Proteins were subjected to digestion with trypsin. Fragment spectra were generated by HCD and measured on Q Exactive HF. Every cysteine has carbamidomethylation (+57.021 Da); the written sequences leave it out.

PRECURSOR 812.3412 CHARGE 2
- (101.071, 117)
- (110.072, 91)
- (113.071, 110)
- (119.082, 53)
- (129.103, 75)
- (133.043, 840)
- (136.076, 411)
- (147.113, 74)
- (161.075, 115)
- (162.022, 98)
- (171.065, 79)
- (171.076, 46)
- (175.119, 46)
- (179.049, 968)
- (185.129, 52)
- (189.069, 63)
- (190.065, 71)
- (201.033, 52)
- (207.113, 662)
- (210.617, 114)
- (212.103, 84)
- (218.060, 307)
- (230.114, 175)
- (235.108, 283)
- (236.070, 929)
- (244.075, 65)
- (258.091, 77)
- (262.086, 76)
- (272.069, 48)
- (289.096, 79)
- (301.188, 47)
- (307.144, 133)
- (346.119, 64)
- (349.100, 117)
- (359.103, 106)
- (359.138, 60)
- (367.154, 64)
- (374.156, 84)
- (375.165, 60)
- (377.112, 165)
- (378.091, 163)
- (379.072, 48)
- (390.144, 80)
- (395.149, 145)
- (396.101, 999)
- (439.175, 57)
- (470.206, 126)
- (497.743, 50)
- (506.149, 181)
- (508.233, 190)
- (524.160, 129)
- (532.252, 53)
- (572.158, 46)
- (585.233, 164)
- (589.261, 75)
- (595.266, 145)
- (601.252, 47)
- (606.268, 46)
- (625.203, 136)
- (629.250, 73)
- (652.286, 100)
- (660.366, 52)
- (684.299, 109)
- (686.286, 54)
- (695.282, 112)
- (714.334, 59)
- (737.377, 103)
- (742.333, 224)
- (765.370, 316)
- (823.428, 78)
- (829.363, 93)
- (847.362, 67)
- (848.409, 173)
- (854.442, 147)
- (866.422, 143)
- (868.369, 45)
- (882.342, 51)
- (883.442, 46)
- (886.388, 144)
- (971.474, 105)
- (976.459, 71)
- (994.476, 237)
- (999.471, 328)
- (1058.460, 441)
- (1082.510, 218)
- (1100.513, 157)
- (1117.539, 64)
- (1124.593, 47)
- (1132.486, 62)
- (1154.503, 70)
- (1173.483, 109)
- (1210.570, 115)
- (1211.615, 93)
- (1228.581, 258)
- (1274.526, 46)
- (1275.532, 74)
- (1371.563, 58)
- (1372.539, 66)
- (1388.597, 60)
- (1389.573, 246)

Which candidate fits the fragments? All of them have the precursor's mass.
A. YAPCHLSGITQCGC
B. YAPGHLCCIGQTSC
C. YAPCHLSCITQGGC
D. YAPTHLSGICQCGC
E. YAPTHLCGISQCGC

Which one? A, YAPCHLSGITQCGC. b and y ions with a match: 18 for A, 4 for B, 11 for C, 10 for D and 10 for E.

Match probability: 99%
Interpreted peaks:
mz,ion
396.101,y3+
179.049,y1+
236.070,y2+
133.043,Imm-C(cam)
207.113,a2+
136.076,Imm-Y
999.471,b9+
218.060,y2-H2O+
235.108,b2+
1228.581,b11+
1389.573,y12+
742.333,b6+
1082.510,b10-H2O+
508.233,int. PCHL
506.149,y4-H2O+
230.114,int. TQ
378.091,y3-H2O+
1100.513,b10+
395.149,int. PCH
595.266,int. PCHLS
886.388,b8+
625.203,y5+
524.160,y4+
101.071,Imm-Q
1210.570,b11-H2O+
695.282,y12++
971.474,a9+
652.286,int. PCHLSG
829.363,b7+
110.072,Imm-H
212.103,int. TQ-H2O
390.144,int. TQC
289.096,int. QC
258.091,int. PC
629.250,b5+
1372.539,y12-NH3+
346.119,int. QCG
1132.486,y10+
1388.597,b12+
714.334,a6+
882.342,y8+
601.252,a5+
868.369,b8-H2O+